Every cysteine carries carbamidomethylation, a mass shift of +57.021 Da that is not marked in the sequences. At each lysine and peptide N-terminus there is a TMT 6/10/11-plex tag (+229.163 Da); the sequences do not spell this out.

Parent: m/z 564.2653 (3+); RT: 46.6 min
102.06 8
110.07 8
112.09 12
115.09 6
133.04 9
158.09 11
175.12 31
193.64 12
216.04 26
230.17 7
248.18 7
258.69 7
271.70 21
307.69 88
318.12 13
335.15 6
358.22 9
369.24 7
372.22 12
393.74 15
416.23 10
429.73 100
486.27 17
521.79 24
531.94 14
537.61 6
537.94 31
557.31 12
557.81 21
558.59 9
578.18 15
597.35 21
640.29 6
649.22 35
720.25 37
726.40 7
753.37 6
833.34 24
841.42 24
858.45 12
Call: RLDEDLAAY[Phospho]CR (high)
Molecular formula: C65[13C]4H113N19[15N]O25PS
Monoisotopic mass: 1689.7749 Da
Error: -0.5 ppm
Share of listed intensity explained: 76%
Protein match: 2',3'-cyclic-nucleotide 3'-phosphodiesterase (CNP, P09543)
Marked peaks: 102.06 E immonium; 112.09 R-NH3 immonium; 133.04 C(cam) immonium; 158.09 y1-NH3+; 175.12 y1+; 193.64 b1++; 216.04 Y(ph) immonium; 230.17 cleaved tag; 307.69 b3++; 318.12 y2-NH3+; 335.15 y2+; 372.22 b4++; 429.73 b5++; 486.27 b6++; 521.79 b7++; 557.31 b8++; 558.59 precursor-NH3+++; 578.18 y3+; 597.35 b3-NH3+; 649.22 y4+; 720.25 y5+; 726.40 b4-NH3+; 833.34 y6+; 841.42 b5-NH3+; 858.45 b5+

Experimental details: The sample was obtained from Homo sapiens. Proteins were cut into peptides with trypsin. Fragmentation was done with HCD.